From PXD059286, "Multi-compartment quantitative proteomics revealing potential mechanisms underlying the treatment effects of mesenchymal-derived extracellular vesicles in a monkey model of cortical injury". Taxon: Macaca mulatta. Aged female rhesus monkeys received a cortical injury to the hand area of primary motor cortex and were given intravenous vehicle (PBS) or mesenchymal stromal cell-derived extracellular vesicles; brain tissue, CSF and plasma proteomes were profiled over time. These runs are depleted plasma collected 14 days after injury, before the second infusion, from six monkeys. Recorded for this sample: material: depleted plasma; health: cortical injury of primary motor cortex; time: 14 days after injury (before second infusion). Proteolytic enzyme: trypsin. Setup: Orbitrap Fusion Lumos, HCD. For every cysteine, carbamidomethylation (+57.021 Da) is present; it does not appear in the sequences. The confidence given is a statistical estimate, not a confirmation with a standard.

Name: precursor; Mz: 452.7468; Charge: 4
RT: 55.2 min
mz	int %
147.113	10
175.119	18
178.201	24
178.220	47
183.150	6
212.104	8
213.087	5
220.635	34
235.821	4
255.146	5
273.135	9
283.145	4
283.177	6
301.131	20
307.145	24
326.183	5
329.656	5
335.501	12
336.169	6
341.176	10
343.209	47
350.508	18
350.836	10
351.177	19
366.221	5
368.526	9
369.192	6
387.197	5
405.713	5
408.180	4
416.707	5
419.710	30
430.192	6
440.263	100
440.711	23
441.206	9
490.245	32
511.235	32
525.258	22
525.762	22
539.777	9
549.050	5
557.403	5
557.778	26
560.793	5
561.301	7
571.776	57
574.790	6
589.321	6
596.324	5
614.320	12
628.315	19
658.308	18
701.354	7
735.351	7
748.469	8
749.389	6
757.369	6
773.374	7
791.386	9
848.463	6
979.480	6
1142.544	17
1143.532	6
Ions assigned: [(175.119, "y1"), (220.635, "y4^2+"), (326.183, "y3-17"), (343.209, "y3"), (369.192, "internal-RPD"), (440.263, "y4"), (440.711, "b8^2+"), (441.206, "internal-M[Oxidation]HR"), (490.245, "b9^2+"), (571.776, "b10^2+"), (628.315, "b11^2+"), (979.480, "b9"), (1142.544, "b10")]
Proposed peptides:
* GVAM[Oxidation]HRPDVYLLPPAR (confidence 0.90)
Calculated mass: 1806.9563 Da
Precursor error: +1.0 ppm
Share of listed intensity explained: 40%
Residues the ladder does not order: G1-D8, P14-A15
Likely co-fragmented peptide: HYFPRHPNVFGFCK, charge 4, m/z 452.22; its peaks: y1 147.113, b2 301.131, y2 307.145, y4 511.235, y5 658.308, b5 701.354, y6 757.369